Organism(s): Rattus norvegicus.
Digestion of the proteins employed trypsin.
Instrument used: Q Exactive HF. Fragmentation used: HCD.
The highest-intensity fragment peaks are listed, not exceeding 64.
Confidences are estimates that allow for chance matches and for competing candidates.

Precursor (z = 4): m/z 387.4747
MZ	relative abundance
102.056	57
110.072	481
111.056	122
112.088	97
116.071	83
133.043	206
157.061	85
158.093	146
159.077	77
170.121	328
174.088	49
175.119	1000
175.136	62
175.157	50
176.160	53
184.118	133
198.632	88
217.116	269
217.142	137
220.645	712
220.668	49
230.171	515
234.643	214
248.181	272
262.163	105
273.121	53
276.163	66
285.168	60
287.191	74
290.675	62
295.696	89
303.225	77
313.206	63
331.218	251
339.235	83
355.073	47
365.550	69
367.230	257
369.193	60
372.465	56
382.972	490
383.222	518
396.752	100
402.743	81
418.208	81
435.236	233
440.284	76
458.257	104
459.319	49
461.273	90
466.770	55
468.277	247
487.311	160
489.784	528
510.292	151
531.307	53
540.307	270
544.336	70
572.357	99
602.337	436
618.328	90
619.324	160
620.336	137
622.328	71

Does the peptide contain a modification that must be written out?
Yes, this peptide has a TMT 6/10/11-plex tag on the N-terminus and a TMT 6/10/11-plex tag on K6.

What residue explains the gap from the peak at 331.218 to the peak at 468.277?
That is a gap of 137.059, so it matches histidine (H) (residue mass 137.059).

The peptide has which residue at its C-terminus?
Arginine (R).

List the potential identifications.
(tmt)-THTGEK(tmt)PYR, 99%

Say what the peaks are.
102.056 (E immonium); 110.072 (H immonium); 112.088 (R-NH3 immonium); 158.093 (y(1)-NH3); 159.077 (int. TG); 175.119 (y(1)); 230.171 (cleaved tag); 234.643 (b(2)^2); 276.163 (b(3)-H2O^2); 285.168 (b(3)^2); 303.225 (a(1)); 331.218 (b(1)); 369.193 (b(5)-H2O^2); 382.972 (prec-H2O^4); 383.222 (prec-NH3^4); 396.752 (y(4)^2); 418.208 (y(3)-NH3); 435.236 (y(3)); 440.284 (a(2)); 458.257 (b(8)^3); 461.273 (y(5)^2); 468.277 (b(2)); 487.311 (int. EK(tmt)); 489.784 (y(6)^2); 531.307 (y(7)-H2O^2); 540.307 (y(7)^2)

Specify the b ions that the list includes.
b1, b2, b3 and b8.

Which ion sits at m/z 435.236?
The ion y(3) gives the peak at m/z 435.236; it corresponds to the last 3 residues (PYR), charge 1+.

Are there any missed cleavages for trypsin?
No site was missed.

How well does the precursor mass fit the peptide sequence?
Error in ppm: +1.8 (calculated m/z 387.4740).